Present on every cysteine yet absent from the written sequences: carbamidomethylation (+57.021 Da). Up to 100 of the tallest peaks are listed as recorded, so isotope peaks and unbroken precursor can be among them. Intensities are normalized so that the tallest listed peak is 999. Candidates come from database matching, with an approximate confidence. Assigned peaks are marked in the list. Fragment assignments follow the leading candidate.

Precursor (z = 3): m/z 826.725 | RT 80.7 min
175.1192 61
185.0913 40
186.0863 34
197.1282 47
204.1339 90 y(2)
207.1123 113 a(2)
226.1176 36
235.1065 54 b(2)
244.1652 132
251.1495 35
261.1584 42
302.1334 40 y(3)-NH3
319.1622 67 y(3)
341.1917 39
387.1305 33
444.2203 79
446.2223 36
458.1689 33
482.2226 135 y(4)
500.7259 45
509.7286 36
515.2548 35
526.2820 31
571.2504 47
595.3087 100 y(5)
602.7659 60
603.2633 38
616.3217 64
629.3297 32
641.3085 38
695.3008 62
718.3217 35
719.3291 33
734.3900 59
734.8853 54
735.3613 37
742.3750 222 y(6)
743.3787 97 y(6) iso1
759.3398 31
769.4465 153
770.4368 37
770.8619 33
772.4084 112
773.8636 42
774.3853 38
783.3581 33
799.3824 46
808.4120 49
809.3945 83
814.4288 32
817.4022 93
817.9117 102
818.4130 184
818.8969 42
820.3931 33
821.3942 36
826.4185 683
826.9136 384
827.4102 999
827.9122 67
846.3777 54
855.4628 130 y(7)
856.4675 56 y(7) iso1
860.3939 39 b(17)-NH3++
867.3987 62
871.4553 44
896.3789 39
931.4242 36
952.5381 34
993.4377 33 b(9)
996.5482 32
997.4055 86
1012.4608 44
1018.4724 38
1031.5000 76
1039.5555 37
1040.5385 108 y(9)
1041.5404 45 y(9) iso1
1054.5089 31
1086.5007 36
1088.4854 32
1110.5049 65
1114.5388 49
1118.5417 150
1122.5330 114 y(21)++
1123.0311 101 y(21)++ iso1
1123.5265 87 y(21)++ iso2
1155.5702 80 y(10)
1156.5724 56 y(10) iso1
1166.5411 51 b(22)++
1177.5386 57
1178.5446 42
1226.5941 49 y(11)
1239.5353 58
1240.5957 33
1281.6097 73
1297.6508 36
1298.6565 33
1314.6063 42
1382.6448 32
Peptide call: FSPDGN(deam)RFATASADGQIFIYDGK
Est. probability: 85%
Competing matches: none in contention
Elemental formula: C111H160N28O37; Calculated monoisotopic mass: 2477.1499 Da; Source protein: WD repeat-containing protein 1 (Wdr1, O88342); Position in protein: 197-219; Taxon: Mus musculus; Residues whose order the peaks leave open: F1-S2, P3-A9, T10-S12, G15-Q16

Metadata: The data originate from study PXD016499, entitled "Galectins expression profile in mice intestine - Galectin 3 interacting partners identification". In terms of species, the sample is from Mus musculus. Sample conditions: strain: C57BL/6; material: jejunum enterocytes. Digestion: trypsin. Acquired with HCD fragmentation.